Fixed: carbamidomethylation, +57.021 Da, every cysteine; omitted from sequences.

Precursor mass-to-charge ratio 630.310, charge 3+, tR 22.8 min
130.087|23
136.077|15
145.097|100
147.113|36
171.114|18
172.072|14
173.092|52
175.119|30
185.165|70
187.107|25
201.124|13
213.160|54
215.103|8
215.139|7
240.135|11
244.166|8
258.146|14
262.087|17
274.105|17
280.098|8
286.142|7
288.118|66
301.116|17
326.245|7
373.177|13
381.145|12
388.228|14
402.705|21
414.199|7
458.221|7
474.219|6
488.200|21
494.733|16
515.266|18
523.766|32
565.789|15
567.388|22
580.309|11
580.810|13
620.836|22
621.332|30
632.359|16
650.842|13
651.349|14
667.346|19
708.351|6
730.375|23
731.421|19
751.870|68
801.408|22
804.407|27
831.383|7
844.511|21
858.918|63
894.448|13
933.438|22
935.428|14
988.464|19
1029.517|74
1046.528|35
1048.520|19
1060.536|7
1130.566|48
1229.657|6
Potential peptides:
  TADVSDAVTPEKEQAAQ(+0.98)K, possible
  TADVSDAVTPEKEQ(+0.98)AAQK, possible
The peaks do not settle the modification site.
Measured neutral mass: 1887.908 Da
Assignments (top candidate):
145.097 → a2
1029.517 → y9
751.870 → y14^2
288.118 → b3
858.918 → y16^2
173.092 → b2
1130.566 → y10
147.113 → y1
187.107 → VS internal
130.087 → y1-NH3
801.408 → y15^2
515.266 → y9^2
171.114 → AV internal
274.105 → SDA internal
565.789 → y10^2
258.146 → y2-H2O
651.349 → y12^2 13C
894.448 → y17^2
650.842 → y12^2
201.124 → VT internal
215.103 → DV internal
286.142 → ADV internal
458.221 → y8-NH3^2
474.219 → b5
708.351 → y13^2

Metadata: Digestion of the proteins employed trypsin.